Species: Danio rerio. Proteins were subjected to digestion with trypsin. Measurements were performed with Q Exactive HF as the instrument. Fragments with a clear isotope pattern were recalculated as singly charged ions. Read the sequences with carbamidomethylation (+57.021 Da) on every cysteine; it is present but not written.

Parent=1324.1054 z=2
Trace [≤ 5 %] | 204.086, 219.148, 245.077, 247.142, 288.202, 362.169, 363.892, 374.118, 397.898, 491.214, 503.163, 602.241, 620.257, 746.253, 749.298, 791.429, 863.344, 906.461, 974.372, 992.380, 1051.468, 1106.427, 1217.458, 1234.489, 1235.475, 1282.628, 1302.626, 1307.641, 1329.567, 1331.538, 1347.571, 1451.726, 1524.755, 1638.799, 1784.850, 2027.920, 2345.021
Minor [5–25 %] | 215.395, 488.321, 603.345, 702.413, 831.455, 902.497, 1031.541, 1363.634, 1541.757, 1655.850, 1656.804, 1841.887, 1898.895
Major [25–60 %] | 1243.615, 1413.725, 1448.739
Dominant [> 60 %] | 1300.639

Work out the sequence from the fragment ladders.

Precursor record: m/z 1324.1054 | charge 2+ | neutral mass 2646.196 Da.

y series read C-terminus first; origin at water plus a proton (19.018):
y2 288.202: +269.184 = a gap, perhaps L/I + R
y4 488.321: +200.119 = a gap, perhaps L/I + S, or T + V
y5 603.345: +115.024 = D
y6 702.413: +99.068 = V
y7 831.455: +129.042 = E
y8 902.497: +71.042 = A
y9 1031.541: +129.044 = E
y11 1243.615: +212.074 = a gap, perhaps D + P
y12 1300.639: +57.024 = G
y13 1413.725: +113.086 = L/I
y 1784.850: +371.125 = residues not identified by this step
y 1841.887: +57.037 = G
y 1898.895: +57.008 = G
y 2027.920: +129.025 = E
Last y -> MH+ (whole peptide): 619.28 = residues not identified by this step

b series, reading in from the N-terminus, initial value a proton (1.007):
b2 247.142: +246.135 = a gap, perhaps F + V
b3 362.169: +115.027 = D
b4 491.214: +129.045 = E
b5 620.257: +129.043 = E
b6 749.298: +129.041 = E
b 863.344: +114.046 = possibly N, or G + G
b 992.380: +129.036 = E
b 1106.427: +114.047 = N
b 1234.489: +128.062 = Q
b 1347.571: +113.082 = L/I

So far the sequence reads <246.135>DEEEGGENQLG<212.074>EAEVD<200.119><269.184>, with masses in place of the unread parts. I and L are not distinguished.

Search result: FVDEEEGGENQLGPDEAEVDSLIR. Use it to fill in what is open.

246.135: FV, 246.137 by calculation
212.074: PD, 212.080 by calculation
200.119: SL, 200.116 by calculation
269.184: IR, 269.185 by calculation
The peptide's calculated mass is 2646.193 Da.

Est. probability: 0.99
Peak assignments: 219.15 = a2, 245.08 = internal DE, 247.14 = b2, 288.20 = y2, 362.17 = b3, 374.12 = internal DEE, 488.32 = y4, 491.21 = b4, 503.16 = internal DEEE, 602.24 = b5-H2O, 603.35 = y5, 620.26 = b5, 702.41 = y6, 749.30 = b6, 831.46 = y7, 863.34 = b8, 902.50 = y8, 974.37 = b9-H2O, 992.38 = b9, 1031.54 = y9, 1106.43 = b10, 1217.46 = b11-NH3, 1234.49 = b11, 1243.62 = y11, 1282.63 = y12-H2O, 1300.64 = y12, 1329.57 = b12-H2O, 1347.57 = b12, 1413.73 = y13, 1524.76 = y14-NH3, 1541.76 = y14, 1638.80 = y15-NH3, 1655.85 = y15, 1784.85 = y16, 1841.89 = y17, 1898.90 = y18, 2027.92 = y19